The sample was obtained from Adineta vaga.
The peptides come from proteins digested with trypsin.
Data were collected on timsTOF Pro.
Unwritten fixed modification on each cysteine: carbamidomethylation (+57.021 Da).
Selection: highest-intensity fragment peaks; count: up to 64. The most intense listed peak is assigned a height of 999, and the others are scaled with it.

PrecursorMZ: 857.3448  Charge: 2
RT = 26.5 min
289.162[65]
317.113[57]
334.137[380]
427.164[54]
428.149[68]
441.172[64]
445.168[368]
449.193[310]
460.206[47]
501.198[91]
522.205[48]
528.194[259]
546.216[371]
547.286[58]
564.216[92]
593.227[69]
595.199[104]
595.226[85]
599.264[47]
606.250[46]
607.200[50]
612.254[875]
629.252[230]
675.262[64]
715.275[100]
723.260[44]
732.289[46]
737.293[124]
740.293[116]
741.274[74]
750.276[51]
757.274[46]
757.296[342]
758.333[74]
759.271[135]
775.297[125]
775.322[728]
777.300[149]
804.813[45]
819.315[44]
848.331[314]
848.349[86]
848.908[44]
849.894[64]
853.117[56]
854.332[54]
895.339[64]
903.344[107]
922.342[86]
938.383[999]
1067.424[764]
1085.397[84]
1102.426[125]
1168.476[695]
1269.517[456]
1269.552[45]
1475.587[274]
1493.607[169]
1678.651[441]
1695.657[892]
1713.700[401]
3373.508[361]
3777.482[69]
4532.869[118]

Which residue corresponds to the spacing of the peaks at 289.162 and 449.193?
Here the gap is 160.031, a match for cysteine (C) with carbamidomethylation with its residue mass of 160.031.

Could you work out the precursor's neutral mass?
The expression (m/z − 1.00728) × 2 evaluates to 1712.675 Da.

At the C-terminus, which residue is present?
Residue: arginine (R).

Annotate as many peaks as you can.
938.383 y6, 612.254 y4, 1067.424 y7, 775.322 y5, 1168.476 y8, 1269.517 y9, 546.216 b5, 445.168 b4, 848.331 parent-H2O++, 449.193 y3, 629.252 b6-H2O, 1493.607 y11-H2O, 759.271 b7-NH3, 1102.426 b9, 922.342 b8-NH3, 595.226 y4-NH3, 1085.397 b9-NH3, 289.162 y2, 317.113 b3, 460.206 QTTE internal

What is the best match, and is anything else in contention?
SDNQTTEYYYCNR [99%]